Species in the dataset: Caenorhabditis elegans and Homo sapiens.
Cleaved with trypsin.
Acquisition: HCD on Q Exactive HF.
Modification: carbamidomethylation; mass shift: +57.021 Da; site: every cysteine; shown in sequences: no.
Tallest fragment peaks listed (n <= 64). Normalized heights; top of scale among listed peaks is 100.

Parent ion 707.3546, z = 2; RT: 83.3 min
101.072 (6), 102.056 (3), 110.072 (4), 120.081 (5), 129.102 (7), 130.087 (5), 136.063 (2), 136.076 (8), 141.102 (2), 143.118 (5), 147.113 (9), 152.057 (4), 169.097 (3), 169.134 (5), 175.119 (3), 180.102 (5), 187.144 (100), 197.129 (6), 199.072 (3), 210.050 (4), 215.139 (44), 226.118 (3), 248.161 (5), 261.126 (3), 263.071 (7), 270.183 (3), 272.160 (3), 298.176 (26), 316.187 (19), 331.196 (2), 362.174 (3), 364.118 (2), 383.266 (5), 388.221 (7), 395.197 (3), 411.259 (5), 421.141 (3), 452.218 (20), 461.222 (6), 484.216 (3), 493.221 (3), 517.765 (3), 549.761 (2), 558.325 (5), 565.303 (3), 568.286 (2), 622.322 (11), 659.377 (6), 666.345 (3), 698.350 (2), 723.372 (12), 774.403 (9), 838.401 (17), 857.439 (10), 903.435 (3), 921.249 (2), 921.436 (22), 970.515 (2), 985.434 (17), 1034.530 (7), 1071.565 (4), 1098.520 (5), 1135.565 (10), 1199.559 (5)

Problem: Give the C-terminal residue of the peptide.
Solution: K (lysine).

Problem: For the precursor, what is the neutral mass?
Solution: 1412.695 Da, obtained as 2 × (m/z − 1.00728).

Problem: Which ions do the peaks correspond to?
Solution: 129.102 -> y1-H2O; 130.087 -> y1-NH3; 147.113 -> y1; 187.144 -> a2; 197.129 -> b2-H2O; 215.139 -> b2; 248.161 -> y2; 261.126 -> internal IM[+15.9949]; 263.071 -> internal M[+15.9949]D; 272.160 -> internal TGI; 298.176 -> b3-H2O; 316.187 -> b3; 331.196 -> y3-CH4SO; 362.174 -> internal TIM[+15.9949]; 364.118 -> internal M[+15.9949]DT; 388.221 -> y4-CH4SO; 395.197 -> y3; 411.259 -> b4-H2O; 421.141 -> internal M[+15.9949]DTG; 452.218 -> y4; 461.222 -> y9-CH4SO^2; 484.216 -> y9-H2O^2; 493.221 -> y9^2; 517.765 -> y10-CH4SO^2; 549.761 -> y10^2; 558.325 -> y6-CH4SO; 565.303 -> y5; 622.322 -> y6; 659.377 -> y7-CH4SO; 698.350 -> prec-H2O^2; 723.372 -> y7; 774.403 -> y8-CH4SO; 838.401 -> y8; 921.436 -> y9-CH4SO; 985.434 -> y9; 1098.520 -> y10; 1135.565 -> y11-CH4SO; 1199.559 -> y11

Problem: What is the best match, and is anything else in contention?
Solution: TLTIM[+15.9949]DTGIGM[+15.9949]TK
Confidence: near certain

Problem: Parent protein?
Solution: Heat shock protein 90 (hsp-90, Q18688, Caenorhabditis elegans), residues 76 to 88.